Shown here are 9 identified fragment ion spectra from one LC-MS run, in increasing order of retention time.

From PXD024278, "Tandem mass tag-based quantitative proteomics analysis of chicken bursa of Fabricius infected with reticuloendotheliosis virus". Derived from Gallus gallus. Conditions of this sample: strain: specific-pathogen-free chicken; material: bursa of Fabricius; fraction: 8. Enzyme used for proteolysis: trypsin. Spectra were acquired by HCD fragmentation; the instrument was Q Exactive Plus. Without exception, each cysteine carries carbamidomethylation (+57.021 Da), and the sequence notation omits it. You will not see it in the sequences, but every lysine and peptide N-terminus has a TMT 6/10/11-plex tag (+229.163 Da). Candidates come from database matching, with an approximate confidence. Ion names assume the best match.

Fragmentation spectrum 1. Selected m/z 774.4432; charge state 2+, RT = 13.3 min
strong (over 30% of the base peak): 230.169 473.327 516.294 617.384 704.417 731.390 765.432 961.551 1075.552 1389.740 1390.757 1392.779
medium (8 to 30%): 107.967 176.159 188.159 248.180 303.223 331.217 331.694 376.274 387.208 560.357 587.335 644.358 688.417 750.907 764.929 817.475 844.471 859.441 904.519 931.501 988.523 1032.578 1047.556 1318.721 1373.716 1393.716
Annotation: 230.169 intact tag | 303.223 a1 | 331.217 b1 | 376.274 y1 | 473.327 y2 | 516.294 b3 | 560.357 y3 | 587.335 b4 | 617.384 y4 | 644.358 b5 | 704.417 y5 | 731.390 b6 | 765.432 precursor-18(2+) | 844.471 b7 | 904.519 y7 | 931.501 b8 | 961.551 y8 | 988.523 b9 | 1032.578 y9 | 1047.556 a10 | 1075.552 b10
Best match: TGQAGSLSGSPK - 99%
Measured neutral mass: 1546.872 Da | Order not shown by the fragments: G2-Q3

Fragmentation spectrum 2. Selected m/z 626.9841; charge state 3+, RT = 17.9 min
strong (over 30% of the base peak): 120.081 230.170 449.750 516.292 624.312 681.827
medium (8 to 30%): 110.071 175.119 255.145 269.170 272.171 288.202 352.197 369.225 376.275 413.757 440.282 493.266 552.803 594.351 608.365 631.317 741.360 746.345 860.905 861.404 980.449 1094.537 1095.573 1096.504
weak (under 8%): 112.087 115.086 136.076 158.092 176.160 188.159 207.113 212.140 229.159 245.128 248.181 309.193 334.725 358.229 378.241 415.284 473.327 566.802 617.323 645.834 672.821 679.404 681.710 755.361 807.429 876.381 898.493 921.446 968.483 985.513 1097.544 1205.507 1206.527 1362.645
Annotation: 112.087 imm. R-17 | 120.081 imm. F | 158.092 y1-17 | 175.119 y1 | 229.159 b2(2+) | 230.170 intact tag | 245.128 internal FP | 255.145 y2-17 | 269.170 b3-17(2+) | 272.171 y2 | 352.197 y3-17 | 369.225 y3 | 440.282 b2-17 | 449.750 b7(2+) | 493.266 b8(2+) | 516.292 y4 | 566.802 b9(2+) | 608.365 b4-17 | 624.312 b10(2+) | 631.317 y5 | 672.821 b11-18(2+) | 679.404 b5-17 | 681.827 b11(2+) | 746.345 y6 | 755.361 b12(2+) | 876.381 y7-17 | 898.493 b7 | 980.449 y8 | 1362.645 b11
Best match: ARPAASDSFDDFPPR at M+1 - 99%
Measured neutral mass: 1877.930 Da (M+1 peak) | Order not shown by the fragments: A1-R2, P3-D7

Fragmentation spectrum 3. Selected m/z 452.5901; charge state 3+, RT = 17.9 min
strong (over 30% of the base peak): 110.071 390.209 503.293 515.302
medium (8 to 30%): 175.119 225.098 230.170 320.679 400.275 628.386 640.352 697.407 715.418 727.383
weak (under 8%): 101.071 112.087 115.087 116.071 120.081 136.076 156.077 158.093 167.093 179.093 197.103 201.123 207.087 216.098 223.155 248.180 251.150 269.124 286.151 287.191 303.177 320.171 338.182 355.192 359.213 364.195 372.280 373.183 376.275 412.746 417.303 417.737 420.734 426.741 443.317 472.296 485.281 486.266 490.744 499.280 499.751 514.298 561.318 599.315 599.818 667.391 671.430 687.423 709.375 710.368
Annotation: 101.071 imm. Q | 110.071 imm. H | 112.087 imm. R-17 | 158.093 y1-17 | 175.119 y1 | 197.103 internal SH-28 | 201.123 internal IS | 207.087 internal SH-18 | 216.098 internal SQ | 223.155 internal HL-28 | 225.098 internal SH | 230.170 intact tag | 251.150 internal HL | 286.151 y2-17 | 287.191 b1 | 303.177 y2 | 320.171 internal ISH-18 | 320.679 y5(2+) | 338.182 internal ISH | 355.192 y6-18(2+) | 364.195 y6(2+) | 372.280 a2 | 373.183 y3-17 | 390.209 y3 | 400.275 b2 | 417.737 b6-18(2+) | 420.734 y7(2+) | 426.741 b6(2+) | 485.281 y4-18 | 486.266 y4-17 | 503.293 y4 | 515.302 b3 | 628.386 b4 | 640.352 y5 | 687.423 a5 | 697.407 b5-18 | 709.375 y6-18 | 715.418 b5 | 727.383 y6
Best match: GLDISHLSQR at M+1 - 90%
Measured neutral mass: 1354.748 Da (M+1 peak) | Order not shown by the fragments: none

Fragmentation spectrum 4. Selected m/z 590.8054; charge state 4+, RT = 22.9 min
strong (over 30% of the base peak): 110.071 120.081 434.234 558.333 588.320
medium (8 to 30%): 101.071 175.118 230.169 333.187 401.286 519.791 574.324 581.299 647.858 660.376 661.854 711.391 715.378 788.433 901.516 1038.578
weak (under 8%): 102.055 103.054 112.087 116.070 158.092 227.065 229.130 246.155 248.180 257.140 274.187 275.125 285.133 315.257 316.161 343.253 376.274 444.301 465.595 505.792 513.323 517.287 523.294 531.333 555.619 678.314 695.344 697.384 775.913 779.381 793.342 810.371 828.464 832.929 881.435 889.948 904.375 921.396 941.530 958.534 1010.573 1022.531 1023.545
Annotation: 101.071 imm. Q | 102.055 imm. E | 110.071 imm. H | 112.087 imm. R-17 | 120.081 imm. F | 158.092 y1-17 | 175.118 y1 | 229.130 y2-17 | 230.169 intact tag | 246.155 y2 | 257.140 internal HF-28 | 275.125 internal HH | 285.133 internal HF | 315.257 a1 | 316.161 y3-17 | 333.187 y3 | 343.253 b1 | 434.234 y4 | 444.301 b2 | 513.323 b3-18 | 519.791 b7(2+) | 531.333 b3 | 555.619 b12(3+) | 581.299 y5 | 588.320 b8(2+) | 660.376 b4 | 661.854 b9(2+) | 678.314 y6-17 | 695.344 y6 | 711.391 b10(2+) | 788.433 b5 | 793.342 y7-17 | 810.371 y7 | 832.929 b12(2+) | 881.435 b13-17(2+) | 889.948 b13(2+) | 901.516 b6 | 921.396 y8-17 | 1010.573 a7 | 1038.578 b7
Best match: ITSEQLHHFVQN[+0.9840]NFTSAR at M+1 - 90%
Measured neutral mass: 2359.192 Da (M+1 peak) | Order not shown by the fragments: none

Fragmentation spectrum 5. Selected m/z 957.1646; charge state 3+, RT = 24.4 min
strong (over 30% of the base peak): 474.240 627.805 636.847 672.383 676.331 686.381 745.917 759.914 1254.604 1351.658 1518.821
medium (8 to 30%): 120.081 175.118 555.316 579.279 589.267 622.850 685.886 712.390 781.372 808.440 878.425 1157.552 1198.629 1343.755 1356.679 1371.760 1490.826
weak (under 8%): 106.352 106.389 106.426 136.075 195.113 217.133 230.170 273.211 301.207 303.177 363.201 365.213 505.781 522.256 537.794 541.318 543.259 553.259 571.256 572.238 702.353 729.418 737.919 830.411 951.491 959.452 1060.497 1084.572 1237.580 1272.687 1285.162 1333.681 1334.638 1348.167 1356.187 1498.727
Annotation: 120.081 imm. F | 136.075 imm. Y | 175.118 y1 | 195.113 internal PP | 230.170 intact tag | 273.211 a1 | 301.207 b1 | 303.177 y2 | 365.213 b5(2+) | 474.240 y4 | 505.781 b8(2+) | 522.256 internal PPPTE | 553.259 internal PPTEQ | 555.316 b9(2+) | 572.238 y5-17 | 579.279 y10(2+) | 589.267 y5 | 627.805 y11(2+) | 636.847 b10(2+) | 676.331 y12(2+) | 686.381 b11(2+) | 702.353 y6 | 712.390 b5-17 | 729.418 b5 | 759.914 b12(2+) | 808.440 b13(2+) | 830.411 y7 | 951.491 precursor-17(3+) | 959.452 y8 | 1060.497 y9 | 1084.572 b18(2+) | 1157.552 y10 | 1198.629 b20(2+) | 1237.580 y11-17 | 1254.604 y11 | 1272.687 b10 | 1334.638 y12-17 | 1343.755 a11 | 1351.658 y12 | 1371.760 b11 | 1490.826 a12 | 1498.727 y13 | 1518.821 b12
Best match: ASNARPPSVYVFPPPTEQLN[+0.9840]GNQR - 99%
Measured neutral mass: 2868.472 Da | Order not shown by the fragments: S2-R5, P6-S8, G21-N22

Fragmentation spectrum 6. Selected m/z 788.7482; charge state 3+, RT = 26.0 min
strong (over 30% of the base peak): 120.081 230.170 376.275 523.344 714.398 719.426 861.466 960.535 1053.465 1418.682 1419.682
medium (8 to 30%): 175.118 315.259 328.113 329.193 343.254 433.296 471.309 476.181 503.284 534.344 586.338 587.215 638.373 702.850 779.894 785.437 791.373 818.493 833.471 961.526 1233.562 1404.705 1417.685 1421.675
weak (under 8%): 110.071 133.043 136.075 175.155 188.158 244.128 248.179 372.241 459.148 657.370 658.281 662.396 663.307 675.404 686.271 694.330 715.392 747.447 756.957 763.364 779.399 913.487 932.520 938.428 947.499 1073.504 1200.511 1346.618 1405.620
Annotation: 120.081 imm. F | 230.170 intact tag | 328.113 internal PN[+0.9840]D | 372.241 b2 | 376.275 y1 | 433.296 y2 | 471.309 b3 | 534.344 y3 | 586.338 b4 | 587.215 internal PN[+0.9840]DMQ | 657.370 b5 | 662.396 y4 | 694.330 y11-17(2+) | 702.850 y11(2+) | 714.398 b6 | 719.426 y5 | 818.493 y6 | 833.471 a7 | 861.466 b7 | 960.535 b8 | 1404.705 y11 | 1418.682 b12 | 1419.682 b12 13C
Best match: AAVDAGFVPN[+0.9840]DMQVGQTGK - 85%; AAVDAGFVPNDMQ[+0.9840]VGQTGK - 10%
Measured neutral mass: 2363.223 Da | Order not shown by the fragments: A1-A2, P9-M12

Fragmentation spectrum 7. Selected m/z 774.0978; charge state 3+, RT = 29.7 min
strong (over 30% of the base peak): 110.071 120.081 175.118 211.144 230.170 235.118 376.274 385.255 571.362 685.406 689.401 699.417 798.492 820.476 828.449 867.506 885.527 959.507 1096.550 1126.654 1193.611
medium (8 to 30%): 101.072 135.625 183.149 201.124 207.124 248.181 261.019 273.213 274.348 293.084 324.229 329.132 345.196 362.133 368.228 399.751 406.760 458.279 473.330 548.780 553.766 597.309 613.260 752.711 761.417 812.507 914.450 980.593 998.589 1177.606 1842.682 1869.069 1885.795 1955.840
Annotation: 101.072 imm. Q | 110.071 imm. H | 175.118 y1 | 183.149 internal PL-28 | 201.124 internal LS | 207.124 internal PH-28 | 211.144 internal PL | 230.170 intact tag | 235.118 internal PH | 345.196 b1 | 368.228 y3-17 | 385.255 y3 | 458.279 b2 | 548.780 y9(2+) | 571.362 b3 | 597.309 y10(2+) | 685.406 b4 | 699.417 y6 | 798.492 b5 | 828.449 y7 | 867.506 b6-18 | 885.527 b6 | 959.507 y8 | 980.593 b7-18 | 998.589 b7 | 1096.550 y9 | 1126.654 b8 | 1193.611 y10
Best match: DLLNLSLQPHMEQSVPLR at M+1 - 98%
Measured neutral mass: 2319.272 Da (M+1 peak) | Order not shown by the fragments: Q13-V15, P16-L17

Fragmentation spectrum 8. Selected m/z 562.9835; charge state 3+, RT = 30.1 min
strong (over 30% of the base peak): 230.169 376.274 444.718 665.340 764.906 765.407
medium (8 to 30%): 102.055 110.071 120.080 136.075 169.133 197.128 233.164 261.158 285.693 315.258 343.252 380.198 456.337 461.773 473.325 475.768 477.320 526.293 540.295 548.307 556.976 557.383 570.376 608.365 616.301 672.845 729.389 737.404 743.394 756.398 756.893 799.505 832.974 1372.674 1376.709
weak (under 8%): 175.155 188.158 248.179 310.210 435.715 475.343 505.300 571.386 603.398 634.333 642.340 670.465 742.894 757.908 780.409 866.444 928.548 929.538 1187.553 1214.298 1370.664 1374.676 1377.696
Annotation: 102.055 imm. E | 230.169 intact tag | 315.258 a1 | 343.252 b1 | 376.274 y1 | 380.198 y4(2+) | 435.715 y5-18(2+) | 444.718 y5(2+) | 456.337 b2 | 477.320 y2 | 556.976 precursor-18(3+) | 557.383 b3 | 608.365 y3 | 616.301 y8(2+) | 670.465 b4 | 672.845 y9(2+) | 799.505 b5 | 928.548 b6
Best match: LITLEEEMTK and a sodium ion in place of a proton (+21.982 Da), position not fixed by the fragments - 90%
Measured neutral mass: 1685.929 Da

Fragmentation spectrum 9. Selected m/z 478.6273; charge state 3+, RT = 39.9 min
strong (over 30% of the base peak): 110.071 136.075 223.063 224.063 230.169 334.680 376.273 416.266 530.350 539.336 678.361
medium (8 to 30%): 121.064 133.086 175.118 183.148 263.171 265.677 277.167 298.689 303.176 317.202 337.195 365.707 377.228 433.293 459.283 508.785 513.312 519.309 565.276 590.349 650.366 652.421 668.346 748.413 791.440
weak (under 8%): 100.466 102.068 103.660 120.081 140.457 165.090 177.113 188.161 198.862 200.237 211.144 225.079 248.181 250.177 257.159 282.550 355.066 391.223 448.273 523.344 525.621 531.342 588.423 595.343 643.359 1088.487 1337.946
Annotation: 110.071 imm. H | 136.075 imm. Y | 230.169 intact tag | 277.167 b3(2+) | 317.202 b1 | 334.680 b4(2+) | 376.273 y1 | 391.223 b5(2+) | 416.266 b2 | 539.336 y2 | 652.421 y3 | 668.346 b4
Best match: SVHDLIYK at M+1 - 90%
Measured neutral mass: 1432.860 Da (M+1 peak) | Order not shown by the fragments: none